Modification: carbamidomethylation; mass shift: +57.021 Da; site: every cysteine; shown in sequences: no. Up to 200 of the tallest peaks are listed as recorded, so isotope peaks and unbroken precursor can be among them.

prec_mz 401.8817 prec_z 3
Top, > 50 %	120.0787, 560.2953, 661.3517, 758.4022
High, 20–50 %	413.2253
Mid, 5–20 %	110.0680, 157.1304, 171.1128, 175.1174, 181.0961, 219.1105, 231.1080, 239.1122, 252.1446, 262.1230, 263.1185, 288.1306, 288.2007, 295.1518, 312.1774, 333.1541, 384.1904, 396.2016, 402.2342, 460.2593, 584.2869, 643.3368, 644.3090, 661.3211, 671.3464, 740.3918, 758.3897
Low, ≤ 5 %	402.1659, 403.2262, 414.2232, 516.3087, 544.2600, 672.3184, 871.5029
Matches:
#1 GGFALPTFTHR, 99%
PTMs: none
Formula: C56H82N16O14
Theoretical neutral mass: 1202.6196 Da
Precursor mass error: +3.0 ppm
Explained intensity: 65%
Backbone bonds with an ion: 8 of 10
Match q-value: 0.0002
Neutral mass: 1202.623 Da
Annotation:
175.1174 y1 +R
312.1774 y2 +H
413.2253 y3 +T
560.2953 y4 +F
661.3517 y5 +T
758.3897 y6 +P
262.1230 b3 +GGF
333.1541 b4 +A
295.1518 y2-NH3
643.3368 y5-H2O
644.3090 y5-NH3
740.3918 y6-H2O
396.2016 p-NH3+++
219.1105 internal FA
239.1122 internal TH
120.0787 imm. F

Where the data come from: The sample was prepared from Arabidopsis thaliana. Enzyme: trypsin.